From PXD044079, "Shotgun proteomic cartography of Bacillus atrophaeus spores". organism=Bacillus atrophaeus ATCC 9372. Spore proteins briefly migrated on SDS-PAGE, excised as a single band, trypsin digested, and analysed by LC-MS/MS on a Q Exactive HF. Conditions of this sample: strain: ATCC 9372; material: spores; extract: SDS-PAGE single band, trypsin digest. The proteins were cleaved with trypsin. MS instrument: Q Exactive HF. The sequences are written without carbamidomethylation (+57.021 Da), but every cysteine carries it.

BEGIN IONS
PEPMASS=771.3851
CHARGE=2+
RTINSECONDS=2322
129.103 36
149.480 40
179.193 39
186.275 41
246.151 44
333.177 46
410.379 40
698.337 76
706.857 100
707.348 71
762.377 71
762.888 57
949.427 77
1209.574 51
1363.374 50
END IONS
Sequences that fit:
#1 EYRQEKDFLGEK | highly likely
Modifications: none
Mass error: +2.3 ppm
Intensity explained: 55%
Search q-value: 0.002
Source protein: Aspartate ammonia-lyase (BATR1942_10070, A0ABM5LYH3)
Organism: Bacillus atrophaeus
Measured neutral mass: 1540.756 Da
Order taken from the database: Y2-D7, F8-L9, G10-E11
Peak labels:
706.857: y11^2
949.427: b7
698.337: b11^2
762.377: parent-H2O^2
1209.574: b9
333.177: y3
129.103: y1-H2O